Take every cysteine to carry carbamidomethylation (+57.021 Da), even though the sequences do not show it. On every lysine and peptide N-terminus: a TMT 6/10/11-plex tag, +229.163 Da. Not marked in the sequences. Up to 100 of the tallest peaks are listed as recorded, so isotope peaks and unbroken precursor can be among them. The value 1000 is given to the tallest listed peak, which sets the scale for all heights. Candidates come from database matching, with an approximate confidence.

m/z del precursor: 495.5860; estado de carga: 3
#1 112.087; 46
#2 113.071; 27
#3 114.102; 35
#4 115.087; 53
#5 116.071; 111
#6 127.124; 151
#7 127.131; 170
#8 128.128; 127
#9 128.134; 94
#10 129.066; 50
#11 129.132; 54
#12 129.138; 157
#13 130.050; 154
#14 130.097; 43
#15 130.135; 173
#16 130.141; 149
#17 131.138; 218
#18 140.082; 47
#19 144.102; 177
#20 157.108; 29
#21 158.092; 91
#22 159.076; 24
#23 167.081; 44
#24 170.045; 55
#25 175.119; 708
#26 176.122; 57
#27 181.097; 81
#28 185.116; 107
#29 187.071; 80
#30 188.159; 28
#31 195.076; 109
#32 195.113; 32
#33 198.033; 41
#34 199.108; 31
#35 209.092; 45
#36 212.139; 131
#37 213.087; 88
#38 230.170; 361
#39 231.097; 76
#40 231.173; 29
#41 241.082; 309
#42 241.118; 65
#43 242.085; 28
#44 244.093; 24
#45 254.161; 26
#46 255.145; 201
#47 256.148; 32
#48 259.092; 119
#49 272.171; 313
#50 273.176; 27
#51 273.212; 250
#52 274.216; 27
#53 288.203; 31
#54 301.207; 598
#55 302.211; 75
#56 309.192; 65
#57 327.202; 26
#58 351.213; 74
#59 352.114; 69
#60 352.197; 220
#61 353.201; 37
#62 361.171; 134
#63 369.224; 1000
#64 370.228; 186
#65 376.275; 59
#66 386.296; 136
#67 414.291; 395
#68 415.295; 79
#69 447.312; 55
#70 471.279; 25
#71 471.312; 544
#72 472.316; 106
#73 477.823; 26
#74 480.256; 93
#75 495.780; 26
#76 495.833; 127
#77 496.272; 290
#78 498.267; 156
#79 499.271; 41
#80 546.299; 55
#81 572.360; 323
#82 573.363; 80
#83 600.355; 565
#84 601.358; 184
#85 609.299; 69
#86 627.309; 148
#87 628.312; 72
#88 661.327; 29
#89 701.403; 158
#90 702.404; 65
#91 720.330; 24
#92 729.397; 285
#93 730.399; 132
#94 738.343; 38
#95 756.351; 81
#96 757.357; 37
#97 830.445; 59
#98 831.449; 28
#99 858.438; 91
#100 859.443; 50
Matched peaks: 175.119 y1; 272.171 y2; 369.224 y3; 185.116 y3++; 498.267 y4; 627.309 y5; 756.351 y6; 301.207 b1; 414.291 b2; 471.312 b3; 600.355 b4; 729.397 b5; 858.438 b6; 157.108 y1-H2O; 158.092 y1-NH3; 254.161 y2-H2O; 255.145 y2-NH3; 351.213 y3-H2O; 352.197 y3-NH3; 480.256 y4-H2O; 609.299 y5-H2O; 738.343 y6-H2O; 273.212 a1; 386.296 a2; 572.360 a4; 701.403 a5; 830.445 a6; 159.076 int. GE-CO; 187.071 int. GE; 195.113 int. PP; 231.097 int. EE-CO; 241.082 int. EE-H2O; 259.092 int. EE; 112.087 immonium R-NH3; 230.170 intact tag; 127.124 reporter ion; 127.131 reporter ion; 128.128 reporter ion; 128.134 reporter ion; 129.132 reporter ion; 129.138 reporter ion; 130.135 reporter ion; 130.141 reporter ion; 131.138 reporter ion; 176.122 y1 isotope; 231.173 intact tag isotope; 242.085 int. EE-H2O isotope; 256.148 y2-NH3 isotope; 273.176 y2 isotope; 274.216 a1 isotope; 302.211 b1 isotope; 353.201 y3-NH3 isotope; 370.228 y3 isotope; 415.295 b2 isotope; 472.316 b3 isotope; 499.271 y4 isotope; 573.363 a4 isotope; 601.358 b4 isotope; 628.312 y5 isotope; 702.404 a5 isotope; 730.399 b5 isotope; 757.357 y6 isotope; 831.449 a6 isotope; 859.443 b6 isotope
Possible peptides: {"ALGEEEEEPPR": 0.99}
Monoisotopic mass: 1483.7357 Da | Precursor mass error: +0.3 ppm | Backbone bonds with an ion: 10 of 10 | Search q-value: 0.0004 | Protein: Zinc finger protein 428 (ZNF428, Q96B54) | Measured neutral mass: 1483.736 Da | Order not fixed by the main ion series: none

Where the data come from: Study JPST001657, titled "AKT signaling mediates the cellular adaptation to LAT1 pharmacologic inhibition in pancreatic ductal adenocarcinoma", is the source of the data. Derived from Homo sapiens. Sample details: strain: MIA PaCa-2; material: cells. The proteins were cleaved with trypsin. Acquisition instrument: Q Exactive.